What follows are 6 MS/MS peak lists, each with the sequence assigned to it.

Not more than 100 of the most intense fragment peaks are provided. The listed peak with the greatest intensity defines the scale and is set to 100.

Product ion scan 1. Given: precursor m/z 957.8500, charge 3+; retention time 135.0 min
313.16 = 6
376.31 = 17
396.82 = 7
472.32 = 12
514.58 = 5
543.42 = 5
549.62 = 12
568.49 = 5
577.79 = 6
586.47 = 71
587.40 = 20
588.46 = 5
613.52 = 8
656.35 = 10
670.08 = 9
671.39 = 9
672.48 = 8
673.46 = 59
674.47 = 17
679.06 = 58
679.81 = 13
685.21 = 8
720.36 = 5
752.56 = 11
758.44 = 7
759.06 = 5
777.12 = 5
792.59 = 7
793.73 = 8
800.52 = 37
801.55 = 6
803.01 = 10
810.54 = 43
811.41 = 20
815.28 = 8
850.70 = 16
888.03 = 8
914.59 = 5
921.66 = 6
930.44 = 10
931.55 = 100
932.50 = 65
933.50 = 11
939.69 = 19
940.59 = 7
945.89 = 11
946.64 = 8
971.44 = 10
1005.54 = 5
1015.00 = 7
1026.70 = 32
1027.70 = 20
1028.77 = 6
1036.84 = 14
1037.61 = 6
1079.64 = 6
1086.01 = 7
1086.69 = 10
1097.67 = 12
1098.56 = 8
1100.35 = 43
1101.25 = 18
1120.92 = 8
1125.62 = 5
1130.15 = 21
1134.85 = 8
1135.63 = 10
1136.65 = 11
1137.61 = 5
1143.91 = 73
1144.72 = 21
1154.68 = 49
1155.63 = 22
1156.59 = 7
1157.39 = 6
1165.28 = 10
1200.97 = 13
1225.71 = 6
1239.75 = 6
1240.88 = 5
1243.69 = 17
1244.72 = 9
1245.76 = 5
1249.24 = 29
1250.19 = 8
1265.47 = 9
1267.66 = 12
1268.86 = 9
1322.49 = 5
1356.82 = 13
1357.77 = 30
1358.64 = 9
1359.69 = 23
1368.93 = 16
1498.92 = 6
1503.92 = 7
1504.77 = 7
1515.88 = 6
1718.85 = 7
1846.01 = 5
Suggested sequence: [+229.1629]-LEAQEMPSQLFTLGASEHSPLK[+229.1629], probability 99%
Fragment annotation:
ion	m/z
y1	376.31
b2	472.32
b3	543.42
y3-H2O	568.49
y9 2+	577.79
y3	586.47
y3 iso1	587.40
b4	671.39
y4	673.46
y4 iso1	674.47
b10 2+	679.06
y11 2+	685.21
b11 2+	752.56
y12 2+	758.44
y5-H2O	792.59
b5	800.52
b5 iso1	801.55
b12 2+	803.01
y5	810.54
y5 iso1	811.41
y13 2+	815.28
b13-H2O 2+	850.70
b14 2+	888.03
y6-H2O	921.66
b6	931.55
b6 iso1	932.50
y6	939.69
y6 iso1	940.59
y16 2+	971.44
y7	1026.70
y7 iso1	1027.70
y17 2+	1036.84
y8-H2O	1079.64
y8	1097.67
b18 2+	1100.35
y9-H2O	1136.65
y9-H2O iso1	1137.61
b19 2+	1143.91
y9	1154.68
y9 iso1	1155.63
y19 2+	1165.28
y20 2+	1200.97
b9-H2O	1225.71
b21-H2O 2+	1239.75
b9	1243.69
b9 iso1	1244.72
y21 2+	1265.47
y10	1267.66
y10 iso1	1268.86
b10	1356.82
y11	1368.93
y12-NH3	1498.92
b11	1503.92
b11 iso1	1504.77
y12	1515.88
b15	1846.01

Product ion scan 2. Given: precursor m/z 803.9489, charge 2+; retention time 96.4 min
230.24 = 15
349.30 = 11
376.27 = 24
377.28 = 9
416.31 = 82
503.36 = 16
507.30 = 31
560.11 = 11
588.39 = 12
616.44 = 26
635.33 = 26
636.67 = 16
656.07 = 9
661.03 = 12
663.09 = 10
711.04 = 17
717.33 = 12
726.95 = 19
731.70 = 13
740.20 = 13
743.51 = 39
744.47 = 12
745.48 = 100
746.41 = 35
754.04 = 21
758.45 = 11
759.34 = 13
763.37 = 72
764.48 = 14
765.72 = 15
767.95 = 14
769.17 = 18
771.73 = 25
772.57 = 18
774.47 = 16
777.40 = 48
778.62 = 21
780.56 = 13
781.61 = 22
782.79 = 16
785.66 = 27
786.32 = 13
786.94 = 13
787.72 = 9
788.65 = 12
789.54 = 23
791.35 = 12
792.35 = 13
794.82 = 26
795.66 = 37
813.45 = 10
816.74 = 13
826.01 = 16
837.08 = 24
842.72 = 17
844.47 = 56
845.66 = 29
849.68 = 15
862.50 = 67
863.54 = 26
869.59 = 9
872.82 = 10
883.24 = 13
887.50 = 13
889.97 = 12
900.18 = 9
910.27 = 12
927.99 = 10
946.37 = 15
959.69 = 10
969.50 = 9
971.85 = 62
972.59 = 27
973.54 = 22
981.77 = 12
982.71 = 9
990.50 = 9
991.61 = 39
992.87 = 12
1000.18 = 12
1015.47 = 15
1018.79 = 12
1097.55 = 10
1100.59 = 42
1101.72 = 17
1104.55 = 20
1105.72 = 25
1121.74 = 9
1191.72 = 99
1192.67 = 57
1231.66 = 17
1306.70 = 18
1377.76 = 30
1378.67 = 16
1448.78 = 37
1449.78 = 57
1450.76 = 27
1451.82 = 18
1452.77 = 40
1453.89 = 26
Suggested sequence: [+229.1629]-ADSLEVQQMK[+229.1629], probability 99%
Fragment annotation:
ion	m/z
y1	376.27
b2	416.31
b3	503.36
y2	507.30
a4	588.39
b4	616.44
y3	635.33
b5 or y4-H2O	745.48
y4	763.37
y4 iso1	764.48
b6	844.47
b6 iso1	845.66
y5	862.50
y5 iso1	863.54
b7	972.59
y6	991.61
b8	1100.59
b8 iso1	1101.72
y7	1104.55
y8	1191.72
y8 iso1	1192.67
b9	1231.66
y9	1306.70

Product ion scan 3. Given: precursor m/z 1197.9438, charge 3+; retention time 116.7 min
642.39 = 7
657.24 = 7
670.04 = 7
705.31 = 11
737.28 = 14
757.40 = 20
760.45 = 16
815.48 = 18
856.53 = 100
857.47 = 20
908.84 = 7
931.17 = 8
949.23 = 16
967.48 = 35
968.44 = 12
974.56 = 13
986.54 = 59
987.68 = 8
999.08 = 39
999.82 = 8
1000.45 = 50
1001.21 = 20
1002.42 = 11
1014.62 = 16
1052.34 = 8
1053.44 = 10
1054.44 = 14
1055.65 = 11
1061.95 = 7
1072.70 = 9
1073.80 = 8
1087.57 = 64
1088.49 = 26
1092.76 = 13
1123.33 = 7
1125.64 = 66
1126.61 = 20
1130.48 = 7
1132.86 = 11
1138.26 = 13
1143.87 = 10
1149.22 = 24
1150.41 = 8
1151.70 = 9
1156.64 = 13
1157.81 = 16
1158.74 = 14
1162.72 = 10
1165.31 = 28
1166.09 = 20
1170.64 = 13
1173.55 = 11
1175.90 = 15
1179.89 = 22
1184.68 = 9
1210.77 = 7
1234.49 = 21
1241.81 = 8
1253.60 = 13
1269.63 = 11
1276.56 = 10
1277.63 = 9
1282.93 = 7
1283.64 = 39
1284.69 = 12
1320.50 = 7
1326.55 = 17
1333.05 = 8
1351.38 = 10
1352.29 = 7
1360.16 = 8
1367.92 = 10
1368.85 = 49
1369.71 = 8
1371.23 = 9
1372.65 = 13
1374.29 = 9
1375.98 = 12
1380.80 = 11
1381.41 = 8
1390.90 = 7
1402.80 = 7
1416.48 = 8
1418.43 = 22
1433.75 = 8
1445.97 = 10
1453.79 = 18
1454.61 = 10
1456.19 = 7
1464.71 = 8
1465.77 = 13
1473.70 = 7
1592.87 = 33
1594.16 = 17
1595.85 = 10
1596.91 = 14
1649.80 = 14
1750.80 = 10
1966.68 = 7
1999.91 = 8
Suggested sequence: [+229.1629]-TPETVVPTAPELQPSTSTDQPVTPEPTSQATR, probability 90%
Fragment annotation:
ion	m/z
y12 2+	642.39
b5	757.40
y7	760.45
b6	856.53
b6 iso1	857.47
y9	986.54
y9 iso1	987.68
y19 2+	1000.45
y10	1087.57
y10 iso1	1088.49
b9	1125.64
b9 iso1	1126.61
y24 2+	1269.63
y12	1283.64
y12 iso1	1284.69
y26 2+	1368.85
y27 2+	1418.43
b26-H2O 2+	1456.19
b12	1464.71
b13	1592.87
b30-H2O 2+	1649.80
y19	1999.91

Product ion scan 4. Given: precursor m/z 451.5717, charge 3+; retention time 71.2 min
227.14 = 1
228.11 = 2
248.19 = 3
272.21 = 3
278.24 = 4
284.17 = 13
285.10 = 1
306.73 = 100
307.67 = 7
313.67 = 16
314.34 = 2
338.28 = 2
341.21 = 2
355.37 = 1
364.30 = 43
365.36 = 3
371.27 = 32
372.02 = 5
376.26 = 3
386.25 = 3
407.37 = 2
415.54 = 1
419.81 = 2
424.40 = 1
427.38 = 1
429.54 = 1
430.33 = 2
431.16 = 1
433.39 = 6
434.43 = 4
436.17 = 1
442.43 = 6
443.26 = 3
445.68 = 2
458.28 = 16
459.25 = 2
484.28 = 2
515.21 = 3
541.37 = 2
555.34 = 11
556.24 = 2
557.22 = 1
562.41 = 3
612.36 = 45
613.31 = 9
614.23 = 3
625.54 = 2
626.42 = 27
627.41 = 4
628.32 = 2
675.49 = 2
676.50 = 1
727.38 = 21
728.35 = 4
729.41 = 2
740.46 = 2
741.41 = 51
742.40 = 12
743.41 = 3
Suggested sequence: [+229.1629]-LDPADPENPR, probability 99%
Fragment annotation:
ion	m/z
y2	272.21
y5 2+	306.73
b4 2+	313.67
y6 2+	364.30
b5 2+	371.27
y3	386.25
b6 2+	419.81
b2	458.28
b2 iso1	459.25
y4	515.21
b8 2+	541.37
b3	555.34
b3 iso1	556.24
y5	612.36
y5 iso1	613.31
b4	626.42
b4 iso1	627.41
y6	727.38
y6 iso1	728.35
b5	741.41
b5 iso1	742.40

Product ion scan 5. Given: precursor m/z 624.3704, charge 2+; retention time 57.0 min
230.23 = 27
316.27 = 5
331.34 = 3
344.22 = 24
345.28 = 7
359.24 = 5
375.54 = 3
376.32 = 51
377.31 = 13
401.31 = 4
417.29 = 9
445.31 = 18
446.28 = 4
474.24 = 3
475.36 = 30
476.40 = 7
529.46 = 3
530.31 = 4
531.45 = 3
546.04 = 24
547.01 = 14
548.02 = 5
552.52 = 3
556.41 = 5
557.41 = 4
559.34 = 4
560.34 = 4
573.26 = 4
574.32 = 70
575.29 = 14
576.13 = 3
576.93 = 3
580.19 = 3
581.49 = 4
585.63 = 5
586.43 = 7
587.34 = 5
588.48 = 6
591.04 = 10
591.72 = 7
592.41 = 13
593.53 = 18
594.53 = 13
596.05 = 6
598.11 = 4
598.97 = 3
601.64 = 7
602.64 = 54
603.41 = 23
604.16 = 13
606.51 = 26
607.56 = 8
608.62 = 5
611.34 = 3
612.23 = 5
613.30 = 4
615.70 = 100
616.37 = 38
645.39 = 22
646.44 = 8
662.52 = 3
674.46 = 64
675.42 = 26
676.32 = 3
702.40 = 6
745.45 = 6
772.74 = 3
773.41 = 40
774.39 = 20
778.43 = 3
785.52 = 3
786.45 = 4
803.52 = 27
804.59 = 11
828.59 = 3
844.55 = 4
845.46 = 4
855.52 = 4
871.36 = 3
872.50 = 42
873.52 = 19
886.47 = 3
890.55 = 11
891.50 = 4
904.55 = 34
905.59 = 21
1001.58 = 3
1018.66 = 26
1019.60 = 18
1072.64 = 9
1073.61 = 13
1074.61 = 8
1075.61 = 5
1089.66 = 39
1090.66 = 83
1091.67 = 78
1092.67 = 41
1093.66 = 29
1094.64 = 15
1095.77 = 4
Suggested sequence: [+229.1629]-NTEAQVK[+229.1629], probability 99%
Fragment annotation:
ion	m/z
a1	316.27
b1	344.22
y1-NH3	359.24
y1	376.32
y1 iso1	377.31
a2	417.29
b2	445.31
b2 iso1	446.28
y2	475.36
y2 iso1	476.40
b3-H2O	556.41
b3	574.32
b3 iso1	575.29
y3-NH3	586.43
y3	603.41
precursor-H2O 2+	615.70
b4	645.39
b4 iso1	646.44
y4	674.46
y4 iso1	675.42
a5	745.45
b5	773.41
b5 iso1	774.39
y5-H2O	785.52
y5-NH3	786.45
y5	803.52
y5 iso1	804.59
b6-NH3	855.52
b6	872.50
b6 iso1	873.52
y6-H2O	886.47
y6	904.55
y6 iso1	905.59

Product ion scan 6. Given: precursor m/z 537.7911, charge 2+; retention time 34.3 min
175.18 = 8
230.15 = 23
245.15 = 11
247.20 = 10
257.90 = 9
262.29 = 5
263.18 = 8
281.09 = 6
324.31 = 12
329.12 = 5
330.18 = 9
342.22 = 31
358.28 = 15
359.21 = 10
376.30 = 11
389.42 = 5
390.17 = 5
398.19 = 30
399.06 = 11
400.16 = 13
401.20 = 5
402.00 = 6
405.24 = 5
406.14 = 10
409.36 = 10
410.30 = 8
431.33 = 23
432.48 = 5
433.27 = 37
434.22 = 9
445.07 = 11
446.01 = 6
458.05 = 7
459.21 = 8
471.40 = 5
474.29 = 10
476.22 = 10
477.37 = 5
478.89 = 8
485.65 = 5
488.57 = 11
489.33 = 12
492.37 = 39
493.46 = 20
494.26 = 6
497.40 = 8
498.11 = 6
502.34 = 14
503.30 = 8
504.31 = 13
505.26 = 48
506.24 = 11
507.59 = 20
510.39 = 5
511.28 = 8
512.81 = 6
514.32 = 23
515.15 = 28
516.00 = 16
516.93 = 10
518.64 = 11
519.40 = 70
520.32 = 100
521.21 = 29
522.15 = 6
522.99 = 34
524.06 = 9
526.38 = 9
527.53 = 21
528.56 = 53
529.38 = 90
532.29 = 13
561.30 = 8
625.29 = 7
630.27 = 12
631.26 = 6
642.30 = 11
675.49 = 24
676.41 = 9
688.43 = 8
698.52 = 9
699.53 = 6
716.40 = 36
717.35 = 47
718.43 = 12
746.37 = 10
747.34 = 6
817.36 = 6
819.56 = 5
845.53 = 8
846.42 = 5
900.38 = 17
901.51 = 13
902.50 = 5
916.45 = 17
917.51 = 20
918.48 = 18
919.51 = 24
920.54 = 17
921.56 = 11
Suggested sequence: [+229.1629]-QSSPSPSR, probability 99%
Fragment annotation:
ion	m/z
y1	175.18
y2-NH3	245.15
y2	262.29
a1	330.18
b1	358.28
b2	445.07
a3	504.31
b3-H2O	514.32
b3-NH3	515.15
precursor-H2O 2+	528.56
b3	532.29
y6	630.27
y6 iso1	631.26
b5	716.40
y7	717.35
y7 iso1	718.43
b7	900.38

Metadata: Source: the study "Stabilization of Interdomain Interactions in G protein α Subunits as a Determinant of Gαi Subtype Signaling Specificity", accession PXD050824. Organism: Homo sapiens. On-bead tryptic digestion of proximity-labeled proteins, TMT 11-plex labeling, high-pH reversed-phase fractionation into eight fractions; nanoLC C18 50 cm, Orbitrap Fusion with multinotch SPS-MS3 quantitation. Protein digestion was performed with trypsin. Which instrument and fragmentation? Orbitrap Fusion and CID. Fragment m/z values are accurate only to about 0.5.